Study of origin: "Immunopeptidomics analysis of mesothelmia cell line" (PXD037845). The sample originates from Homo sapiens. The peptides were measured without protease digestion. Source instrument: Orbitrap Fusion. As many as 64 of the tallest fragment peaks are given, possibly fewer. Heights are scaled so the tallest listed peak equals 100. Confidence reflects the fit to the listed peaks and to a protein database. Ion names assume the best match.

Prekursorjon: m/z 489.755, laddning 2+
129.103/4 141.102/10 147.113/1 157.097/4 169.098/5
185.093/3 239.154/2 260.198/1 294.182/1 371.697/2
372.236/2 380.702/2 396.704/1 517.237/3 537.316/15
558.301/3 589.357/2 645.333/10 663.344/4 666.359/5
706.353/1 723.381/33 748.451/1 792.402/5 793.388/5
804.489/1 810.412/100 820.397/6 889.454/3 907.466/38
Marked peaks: 294.18 = y2, 537.32 = y4, 666.36 = y5, 723.38 = y6, 810.41 = y7, 907.47 = y8, 169.10 = b2, 706.35 = y6-17, 792.40 = y7-18, 793.39 = y7-17, 396.70 = y7-18^2+, 889.45 = y8-18, 141.10 = a2, 157.10 = internal-PS-28, 185.09 = internal-PS, 372.24 = internal-SRK
Top candidate: APSGESRKF - firm
Modifications: none | Theoretical neutral mass: 977.4930 Da | Cleavages seen: 6 of 8 | Measured neutral mass: 977.495 Da | Order not fixed by the main ion series: S6-R7, K8-F9